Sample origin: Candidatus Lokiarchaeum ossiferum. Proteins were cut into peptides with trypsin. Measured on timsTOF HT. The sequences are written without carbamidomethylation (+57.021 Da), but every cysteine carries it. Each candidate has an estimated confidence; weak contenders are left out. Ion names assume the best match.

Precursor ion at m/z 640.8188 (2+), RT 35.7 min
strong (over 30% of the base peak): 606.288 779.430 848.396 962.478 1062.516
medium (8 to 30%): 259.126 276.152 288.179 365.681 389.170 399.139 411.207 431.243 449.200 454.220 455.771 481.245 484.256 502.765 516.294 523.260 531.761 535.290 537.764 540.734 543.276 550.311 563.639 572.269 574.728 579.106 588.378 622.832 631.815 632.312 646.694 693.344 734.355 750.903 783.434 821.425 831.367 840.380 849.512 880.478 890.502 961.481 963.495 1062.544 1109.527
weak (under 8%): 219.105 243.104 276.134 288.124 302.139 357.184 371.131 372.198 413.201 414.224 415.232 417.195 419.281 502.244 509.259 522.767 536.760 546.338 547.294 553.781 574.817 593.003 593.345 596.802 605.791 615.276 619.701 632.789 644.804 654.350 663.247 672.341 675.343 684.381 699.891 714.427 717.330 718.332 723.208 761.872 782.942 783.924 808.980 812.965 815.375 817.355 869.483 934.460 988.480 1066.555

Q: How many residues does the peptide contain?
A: Residue count: 11.

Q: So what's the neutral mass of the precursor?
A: It comes to 1279.623 Da, via (m/z − 1.00728) × 2.

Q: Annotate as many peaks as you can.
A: 259.126 y2-NH3 | 276.152 y2 | 415.232 b4-H2O | 481.245 y8^2 | 522.767 y9-H2O^2 | 523.260 y9-NH3^2 | 531.761 y9^2 | 547.294 b5 | 606.288 y5 | 631.815 prec-H2O^2 | 632.312 prec-NH3^2 | 675.343 b6 | 717.330 y6-NH3 | 734.355 y6 | 831.367 y7-NH3 | 848.396 y7 | 934.460 b8 | 961.481 y8 | 1062.516 y9

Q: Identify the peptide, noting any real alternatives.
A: AFTLNQMQAEK
Certainty: 99%
Not ruled out: n/a

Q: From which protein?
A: D-xylose 1-dehydrogenase (NADP(+)) 2 (NEF87_002213, A0ABY6HQZ1), residues 98 to 108.

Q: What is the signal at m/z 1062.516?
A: The peak at m/z 1062.516 is assigned to y9, which represents the last 9 residues (TLNQMQAEK), charge 1+.